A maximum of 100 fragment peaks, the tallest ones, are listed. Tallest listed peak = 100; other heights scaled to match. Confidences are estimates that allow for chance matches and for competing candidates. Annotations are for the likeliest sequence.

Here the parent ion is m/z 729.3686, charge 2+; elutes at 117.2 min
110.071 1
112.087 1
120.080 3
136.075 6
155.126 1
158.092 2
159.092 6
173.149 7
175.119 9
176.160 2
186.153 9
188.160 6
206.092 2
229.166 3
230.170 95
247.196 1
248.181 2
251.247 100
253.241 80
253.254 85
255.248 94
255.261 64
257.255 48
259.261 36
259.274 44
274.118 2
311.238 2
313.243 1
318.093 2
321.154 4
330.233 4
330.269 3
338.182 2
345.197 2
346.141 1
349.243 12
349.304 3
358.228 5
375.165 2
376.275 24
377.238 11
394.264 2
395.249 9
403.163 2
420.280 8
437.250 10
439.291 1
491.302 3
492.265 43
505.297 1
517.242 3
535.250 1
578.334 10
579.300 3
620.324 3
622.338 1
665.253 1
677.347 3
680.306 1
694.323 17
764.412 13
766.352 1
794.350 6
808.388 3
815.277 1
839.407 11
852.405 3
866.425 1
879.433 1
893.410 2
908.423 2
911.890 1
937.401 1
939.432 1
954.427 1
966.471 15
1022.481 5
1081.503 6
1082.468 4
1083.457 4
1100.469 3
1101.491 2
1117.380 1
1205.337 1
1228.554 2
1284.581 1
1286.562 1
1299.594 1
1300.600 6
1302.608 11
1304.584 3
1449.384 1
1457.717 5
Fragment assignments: 230.170: cleaved tag | 492.265: b2 | 376.275: y1 | 694.323: b4 | 966.471: y6 | 764.412: y4 | 349.243: a1 | 377.238: b1 | 578.334: y3 | 1081.503: y7 | 159.092: Imm-W | 1082.468: b7 | 491.302: y2 | 120.080: Imm-F | 579.300: b3 | 879.433: y5
Top candidate: (tmt)-FN(deam)SDWSDK(tmt)
ID confidence: 0.99
PTMs: a TMT 6/10/11-plex tag on the N-terminus, deamidation on N2 and a TMT 6/10/11-plex tag on K8 | Calculated mass: 1456.7240 Da | Mass error: -0.9 ppm | Bonds covered: 7 of 7 | Order not shown by the fragments: none

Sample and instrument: Species: Mytilus galloprovincialis. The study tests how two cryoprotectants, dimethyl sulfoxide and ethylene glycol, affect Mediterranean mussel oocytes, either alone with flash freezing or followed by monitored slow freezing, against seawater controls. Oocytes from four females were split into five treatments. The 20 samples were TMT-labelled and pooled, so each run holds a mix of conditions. Peptides were produced with trypsin as the protease. Mass spectrometer: LTQ Orbitrap Elite.